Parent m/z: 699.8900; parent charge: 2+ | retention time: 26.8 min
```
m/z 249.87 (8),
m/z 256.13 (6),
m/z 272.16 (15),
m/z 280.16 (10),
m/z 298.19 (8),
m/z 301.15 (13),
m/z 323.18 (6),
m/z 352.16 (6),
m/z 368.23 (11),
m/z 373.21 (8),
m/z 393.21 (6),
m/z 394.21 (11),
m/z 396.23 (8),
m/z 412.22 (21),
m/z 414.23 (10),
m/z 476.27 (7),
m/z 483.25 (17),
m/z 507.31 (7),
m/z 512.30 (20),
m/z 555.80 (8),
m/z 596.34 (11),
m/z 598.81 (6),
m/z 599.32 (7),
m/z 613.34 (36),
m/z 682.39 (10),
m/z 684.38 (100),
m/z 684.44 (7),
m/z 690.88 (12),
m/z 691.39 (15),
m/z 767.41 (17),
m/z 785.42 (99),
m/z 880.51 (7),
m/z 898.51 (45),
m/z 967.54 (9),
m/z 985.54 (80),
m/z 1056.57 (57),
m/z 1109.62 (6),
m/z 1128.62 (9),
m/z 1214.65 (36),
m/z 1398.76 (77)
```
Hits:
#1 ALSAASITATHLSR (99%)
Modified residues: none
Monoisotopic mass: 1397.7627 Da
Error: +2.0 ppm
Share of listed intensity explained: 82%
Protein match: Argininosuccinate lyase (argH, Q9A683)
Protein positions: 235-248
Neutral mass: 1397.765 Da
Cleavage: one end was not made by the enzyme
Order taken from the database: A1-L2, H11-R14
Ions assigned:
y4: 512.30
y5: 613.34
y6: 684.38
y7: 785.42
y7²⁺: 393.21
y8: 898.51
y9: 985.54
y10: 1056.57
y12: 1214.65
b3: 272.16
b5: 414.23
y7-H2O: 767.41
y9-H2O: 967.54
y11-NH3²⁺: 555.80
y12-H2O²⁺: 598.81
y12-NH3²⁺: 599.32
b5-H2O: 396.23
b6-H2O: 483.25
b7-H2O: 596.34
precursor-H2O²⁺: 690.88
precursor: 1398.76
int. ASIT: 373.21
precursor-H2O²⁺ iso1: 691.39

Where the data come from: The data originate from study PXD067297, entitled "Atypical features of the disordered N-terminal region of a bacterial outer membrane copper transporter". Material from Caulobacter vibrioides NA1000 was analysed. Conditions of this sample: strain: NA1000; medium: PYE. Proteins were digested with trypsin. Recorded on timsTOF Pro.